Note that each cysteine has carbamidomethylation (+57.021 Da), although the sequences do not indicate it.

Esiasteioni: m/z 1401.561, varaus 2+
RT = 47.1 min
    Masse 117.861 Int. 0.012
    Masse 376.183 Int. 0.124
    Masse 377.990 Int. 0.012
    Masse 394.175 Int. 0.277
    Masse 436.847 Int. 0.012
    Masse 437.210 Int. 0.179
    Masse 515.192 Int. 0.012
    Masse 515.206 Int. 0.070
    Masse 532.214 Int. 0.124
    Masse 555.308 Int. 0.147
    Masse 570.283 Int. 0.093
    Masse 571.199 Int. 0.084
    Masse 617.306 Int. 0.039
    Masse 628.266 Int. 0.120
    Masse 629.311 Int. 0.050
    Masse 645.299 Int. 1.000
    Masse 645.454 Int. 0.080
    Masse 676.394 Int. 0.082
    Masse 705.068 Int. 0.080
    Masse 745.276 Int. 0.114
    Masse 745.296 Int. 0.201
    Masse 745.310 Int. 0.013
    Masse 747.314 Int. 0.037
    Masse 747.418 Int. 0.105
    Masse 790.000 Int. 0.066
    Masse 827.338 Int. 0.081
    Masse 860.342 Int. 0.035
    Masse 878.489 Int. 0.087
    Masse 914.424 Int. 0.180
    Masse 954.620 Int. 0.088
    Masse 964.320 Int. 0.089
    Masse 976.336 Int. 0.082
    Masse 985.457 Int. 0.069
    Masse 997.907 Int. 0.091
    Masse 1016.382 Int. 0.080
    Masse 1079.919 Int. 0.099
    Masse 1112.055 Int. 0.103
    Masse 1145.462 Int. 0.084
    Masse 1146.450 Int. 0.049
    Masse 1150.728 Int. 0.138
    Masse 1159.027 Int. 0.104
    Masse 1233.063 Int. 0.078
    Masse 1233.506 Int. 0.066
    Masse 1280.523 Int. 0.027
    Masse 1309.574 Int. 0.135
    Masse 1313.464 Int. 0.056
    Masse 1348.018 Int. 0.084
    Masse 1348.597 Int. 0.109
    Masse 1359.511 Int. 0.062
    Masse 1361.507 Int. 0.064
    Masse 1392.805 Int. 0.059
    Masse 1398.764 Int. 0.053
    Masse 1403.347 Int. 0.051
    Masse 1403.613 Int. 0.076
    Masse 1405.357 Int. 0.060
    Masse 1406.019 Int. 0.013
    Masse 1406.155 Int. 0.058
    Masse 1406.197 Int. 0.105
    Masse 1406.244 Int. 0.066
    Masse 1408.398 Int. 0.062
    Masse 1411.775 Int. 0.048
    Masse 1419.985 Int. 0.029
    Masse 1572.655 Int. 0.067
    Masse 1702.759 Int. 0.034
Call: SCVNAIPDQCSPLPCNEDGYMSCK
P(correct): 0.90
Competing matches: n/a
PTMs: only the fixed ones | Formula: C112H176N32O42S5 | Theoretical neutral mass: 2801.1223 Da | Intensity explained: 31% | Backbone bonds with an ion: 5 of 23 | Species: Homo sapiens | Stretches of unproven order: S1-A5, P7-C10, S11-D18, G19-M21, S22-K24
Identified fragments: y_3 = 394.175 | b_5-17 = 515.192 | b_5 = 532.214 | a_6 = 617.306 | b_6-17 = 628.266 | b_6 = 645.299 | y_6 = 745.296 | b_10 = 1145.462

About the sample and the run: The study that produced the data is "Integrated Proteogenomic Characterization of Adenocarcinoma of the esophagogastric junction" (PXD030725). The sample derives from Homo sapiens. Recorded for this sample: material: esophagogastric junction tissue. The proteins had been digested by trypsin. Instrument of acquisition: autoflex.